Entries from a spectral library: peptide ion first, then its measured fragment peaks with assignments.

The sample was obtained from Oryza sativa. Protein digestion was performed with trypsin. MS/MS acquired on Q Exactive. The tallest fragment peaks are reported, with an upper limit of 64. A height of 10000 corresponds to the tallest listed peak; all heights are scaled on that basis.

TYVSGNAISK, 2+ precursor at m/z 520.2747
```
101.071 | 782
110.072 | 387
129.102 | 397 [y1-H2O]
136.076 | 2247 [immonium Y]
147.102 | 123
147.113 | 349 [y1]
149.045 | 859
158.249 | 123
167.056 | 1947
168.057 | 123
171.076 | 159
173.092 | 131
174.092 | 223
187.071 | 135
188.103 | 215
192.102 | 459
193.097 | 501
198.087 | 163
201.122 | 101 [IS internal]
212.103 | 102
216.097 | 150
216.134 | 162 [y2-H2O]
223.064 | 195
225.043 | 122
234.145 | 1024 [y2]
235.144 | 414
237.123 | 10000 [a2]
239.095 | 562
242.151 | 100
243.109 | 155 [GNA internal]
259.104 | 175 [SGN internal]
265.118 | 2529 [b2]
275.171 | 192
281.050 | 444
297.156 | 102
298.141 | 115
299.062 | 5679
313.114 | 109
327.131 | 166
327.167 | 108
330.141 | 1371 [SGNA internal]
344.977 | 917
345.976 | 502
347.229 | 439 [y3]
359.028 | 726
370.690 | 430
398.202 | 138
415.036 | 567
415.230 | 185
418.264 | 155 [y4]
426.197 | 220
429.204 | 330
443.224 | 416
497.274 | 159
514.293 | 106 [y5-H2O]
589.330 | 462 [y6]
612.293 | 119
620.298 | 121
643.317 | 141
676.362 | 1858 [y7]
775.301 | 158
775.431 | 2054 [y8]
840.345 | 115
957.195 | 132
```
Conf.: confident, 99%